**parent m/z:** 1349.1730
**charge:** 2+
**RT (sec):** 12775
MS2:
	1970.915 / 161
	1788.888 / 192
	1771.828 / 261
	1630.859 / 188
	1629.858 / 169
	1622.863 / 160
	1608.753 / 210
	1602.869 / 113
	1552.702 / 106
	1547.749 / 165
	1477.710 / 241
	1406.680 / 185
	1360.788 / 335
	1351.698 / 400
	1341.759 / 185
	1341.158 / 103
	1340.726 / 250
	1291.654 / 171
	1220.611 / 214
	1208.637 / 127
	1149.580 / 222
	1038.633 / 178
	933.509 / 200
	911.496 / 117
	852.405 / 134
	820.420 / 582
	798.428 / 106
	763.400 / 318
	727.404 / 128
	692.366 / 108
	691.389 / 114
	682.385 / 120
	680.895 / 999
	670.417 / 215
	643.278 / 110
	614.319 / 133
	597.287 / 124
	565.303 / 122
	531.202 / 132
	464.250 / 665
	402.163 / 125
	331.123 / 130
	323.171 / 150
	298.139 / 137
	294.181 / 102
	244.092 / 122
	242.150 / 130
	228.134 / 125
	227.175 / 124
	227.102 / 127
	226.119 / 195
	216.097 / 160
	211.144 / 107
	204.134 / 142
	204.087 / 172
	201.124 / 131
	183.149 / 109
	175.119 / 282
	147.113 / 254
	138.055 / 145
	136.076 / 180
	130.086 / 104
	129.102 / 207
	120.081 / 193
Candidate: VTNGELLAQYMADAASELGPTTPYGK
Probability correct: 90%
Not ruled out: -
Modified residues: none
Chemical formula: C118H185N29O41S
Theoretical neutral mass: 2696.3003 Da
Precursor mass error: +11.5 ppm
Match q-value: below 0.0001
From protein: Endophilin-B2 (SH3GLB2, Q9NR46)
Position in protein: 88-113
Protein's organism: Homo sapiens
Observed mass: 2696.331 Da
Explained peaks: y4+ = 464.25, y8+ = 820.42, y7+ = 763.40, y17+ = 1771.83, y1+ = 147.11, b14+ = 1477.71, y11+ = 1149.58, b11+ = 1220.61, y16+ = 1608.75, y1-H2O+ = 129.10, y9+ = 933.51, b13+ = 1406.68, imm Y = 136.08, b12+ = 1291.65, y19+ = 1970.92, int(TN) = 216.10, y2+ = 204.13, b3-NH3+ = 298.14, b6+ = 614.32, b2+ = 201.12, b7+ = 727.40, int(TNGE) = 402.16, b6-NH3+ = 597.29, int(LL) = 227.18, y5+ = 565.30, b8+ = 798.43, y1-NH3+ = 130.09

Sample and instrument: The sample was taken from Homo sapiens. Sample conditions: strain: SUM159; material: cancer cells; resistance: MZ1-resistant; extract: total proteome. The sample was digested using trypsin. Frag. method: HCD.